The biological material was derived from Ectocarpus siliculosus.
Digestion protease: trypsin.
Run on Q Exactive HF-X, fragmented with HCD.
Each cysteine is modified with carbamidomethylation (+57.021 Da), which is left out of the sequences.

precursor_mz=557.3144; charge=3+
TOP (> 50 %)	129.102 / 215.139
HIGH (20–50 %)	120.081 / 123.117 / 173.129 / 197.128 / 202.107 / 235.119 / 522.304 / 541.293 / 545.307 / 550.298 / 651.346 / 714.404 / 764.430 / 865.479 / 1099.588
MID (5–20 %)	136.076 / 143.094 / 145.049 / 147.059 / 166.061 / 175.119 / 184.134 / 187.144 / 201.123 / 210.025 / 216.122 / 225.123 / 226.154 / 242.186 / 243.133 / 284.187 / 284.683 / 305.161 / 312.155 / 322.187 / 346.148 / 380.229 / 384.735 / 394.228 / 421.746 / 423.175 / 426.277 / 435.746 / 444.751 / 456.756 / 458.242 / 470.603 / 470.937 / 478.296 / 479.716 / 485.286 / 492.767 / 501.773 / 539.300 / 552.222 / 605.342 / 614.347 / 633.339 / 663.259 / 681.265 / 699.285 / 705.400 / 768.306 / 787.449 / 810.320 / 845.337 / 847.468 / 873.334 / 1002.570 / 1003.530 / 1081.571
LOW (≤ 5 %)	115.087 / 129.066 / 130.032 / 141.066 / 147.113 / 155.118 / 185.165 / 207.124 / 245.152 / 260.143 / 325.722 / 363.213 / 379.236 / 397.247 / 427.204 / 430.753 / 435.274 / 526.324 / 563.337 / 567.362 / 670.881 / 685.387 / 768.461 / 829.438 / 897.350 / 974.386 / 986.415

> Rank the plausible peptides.
ELSLKPHTLESIFR (prob. 99%)

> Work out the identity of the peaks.
215.139 → a2
651.346 → y5
1099.588 → y9
522.304 → y4
550.298 → y9++
764.430 → y6
120.081 → imm(F)
235.119 → int. PH
714.404 → y12++
865.479 → y7
541.293 → y9-H2O++
173.129 → int. LS-CO
175.119 → y1
243.133 → b2
614.347 → y10++
492.767 → y8-H2O++
501.773 → y8++
444.751 → b8-H2O++
312.155 → b3-H2O
225.123 → b2-H2O
201.123 → int. LS
394.228 → b7-H2O++
847.468 → y7-H2O
605.342 → y10-H2O++
705.400 → y12-H2O++
787.449 → b7-H2O
242.186 → int. LK
1002.570 → b9-NH3
322.187 → y2
305.161 → y2-NH3
226.154 → int. KP
633.339 → y5-H2O
1081.571 → y9-H2O
363.213 → int. KPH
435.274 → y3
670.881 → y11++
207.124 → int. PH-CO

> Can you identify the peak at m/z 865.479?
For m/z 865.479, the assignment is y7: the last 7 residues (TLESIFR), charge 1+.

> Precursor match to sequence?
Error +0.9 ppm vs. calculated m/z 557.3139.

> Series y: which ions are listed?
y1, y2, y3, y4, y5, y6, y7, y8, y9, y10, y11 and y12.

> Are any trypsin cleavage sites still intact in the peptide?
No, none.